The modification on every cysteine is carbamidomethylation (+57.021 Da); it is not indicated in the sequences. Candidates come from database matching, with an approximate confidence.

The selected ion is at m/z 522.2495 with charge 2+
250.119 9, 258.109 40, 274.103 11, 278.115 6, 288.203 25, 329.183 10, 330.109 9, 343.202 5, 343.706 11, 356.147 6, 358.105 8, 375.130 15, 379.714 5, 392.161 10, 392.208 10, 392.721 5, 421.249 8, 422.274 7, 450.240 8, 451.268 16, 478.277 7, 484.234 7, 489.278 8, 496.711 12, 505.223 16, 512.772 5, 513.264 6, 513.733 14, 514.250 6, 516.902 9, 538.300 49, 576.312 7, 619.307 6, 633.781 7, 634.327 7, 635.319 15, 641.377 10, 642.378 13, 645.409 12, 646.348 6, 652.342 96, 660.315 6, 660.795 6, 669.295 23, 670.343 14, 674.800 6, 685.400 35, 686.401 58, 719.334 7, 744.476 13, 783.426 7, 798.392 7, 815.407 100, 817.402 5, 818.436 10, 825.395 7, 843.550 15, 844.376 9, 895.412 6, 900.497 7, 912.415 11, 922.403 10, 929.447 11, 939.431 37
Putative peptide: NNYNSYIR, probability 99%
Formula: C45H66N14O15 | Theoretical neutral mass: 1042.4832 Da | Matched intensity: 38% | Bond coverage: 6 of 7 | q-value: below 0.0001 | Source protein: Restriction/modification enzyme (MXAN_1808, Q1DBB9) | Location: 1071-1078 | Species: Myxococcus xanthus | Order taken from the database: I7-R8
Annotation: 288.203 [y2] | 451.268 [y3] | 538.300 [y4] | 652.342 [y5] | 815.407 [y6] | 929.447 [y7] | 392.161 [b3] | 634.327 [y5-H2O] | 635.319 [y5-NH3] | 375.130 [b3-NH3] | 513.733 [prec-NH3 2+]

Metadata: This sample is of Myxococcus xanthus DK 1622 origin. Sample conditions: strain: DK1622 background; material: cells. The protein sample was treated with trypsin for digestion. Instrument: Orbitrap Exploris 480; fragmentation: HCD.